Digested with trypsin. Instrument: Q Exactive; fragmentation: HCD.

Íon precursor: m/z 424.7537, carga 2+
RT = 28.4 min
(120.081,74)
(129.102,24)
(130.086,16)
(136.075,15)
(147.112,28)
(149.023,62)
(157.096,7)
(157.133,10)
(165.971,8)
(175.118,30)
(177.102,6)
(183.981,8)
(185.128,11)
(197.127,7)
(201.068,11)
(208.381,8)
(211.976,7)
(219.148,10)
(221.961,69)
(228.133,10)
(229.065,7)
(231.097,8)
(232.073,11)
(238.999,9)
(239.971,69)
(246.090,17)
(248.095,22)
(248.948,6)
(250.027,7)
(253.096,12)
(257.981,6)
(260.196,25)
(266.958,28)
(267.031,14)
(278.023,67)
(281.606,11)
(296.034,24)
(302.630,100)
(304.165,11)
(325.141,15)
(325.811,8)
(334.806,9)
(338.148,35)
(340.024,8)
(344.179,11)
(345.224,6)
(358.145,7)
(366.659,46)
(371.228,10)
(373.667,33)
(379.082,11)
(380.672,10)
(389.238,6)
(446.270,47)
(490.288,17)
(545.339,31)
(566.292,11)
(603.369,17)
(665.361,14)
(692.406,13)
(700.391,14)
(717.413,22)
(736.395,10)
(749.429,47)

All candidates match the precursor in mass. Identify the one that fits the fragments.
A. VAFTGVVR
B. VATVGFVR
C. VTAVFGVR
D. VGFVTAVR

VGFVTAVR, candidate D. Matched b and y ion counts: 2 for A, 3 for B, 3 for C and 8 for D.

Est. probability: 99%
Peak identities:
120.081: immonium F
129.102: a2
157.096: b2
175.118: y1
304.165: b3
345.224: y3
371.228: int(VTAV)
446.270: y4
545.339: y5
692.406: y6
749.429: y7